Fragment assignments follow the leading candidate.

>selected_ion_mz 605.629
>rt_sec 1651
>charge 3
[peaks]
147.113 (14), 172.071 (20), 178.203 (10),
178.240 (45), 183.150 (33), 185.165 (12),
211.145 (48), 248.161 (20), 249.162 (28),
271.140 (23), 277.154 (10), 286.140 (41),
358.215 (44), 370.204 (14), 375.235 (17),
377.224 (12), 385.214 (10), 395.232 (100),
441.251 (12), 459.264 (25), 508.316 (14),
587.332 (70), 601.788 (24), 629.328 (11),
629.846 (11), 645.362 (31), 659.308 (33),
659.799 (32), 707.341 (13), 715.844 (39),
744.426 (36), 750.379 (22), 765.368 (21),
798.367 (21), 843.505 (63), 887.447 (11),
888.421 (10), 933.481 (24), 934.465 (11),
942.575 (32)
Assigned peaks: {"286.140": "b3", "358.215": "y3-NH3", "375.235": "y3", "385.214": "b4", "587.332": "y5", "601.788": "y11++", "659.308": "y12++", "707.341": "y13-NH3++", "715.844": "y13++", "750.379": "y6", "765.368": "y14++", "887.447": "y7"}
Peptide: GDIVIDGGNSHYPDSIR
Chance of being right: 90%
Mods: none
Explained intensity: 32%
Cleavages seen: 8 of 16
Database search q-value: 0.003
Protein: Uncharacterized protein (I4F81_000527, A0ACC3BJZ7)
Location: 345-361
Neutral mass: 1813.865 Da
Order not shown by the fragments: G1-I3, G7-S10, P13-D14, S15-R17

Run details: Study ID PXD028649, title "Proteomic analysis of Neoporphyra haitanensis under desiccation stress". The specimen is from Pyropia haitanensis. Experimental condition: material: thalli; treatment: hydrated (control). The protease here was trypsin. Spectra from Orbitrap Fusion Lumos, fragmentation method HCD.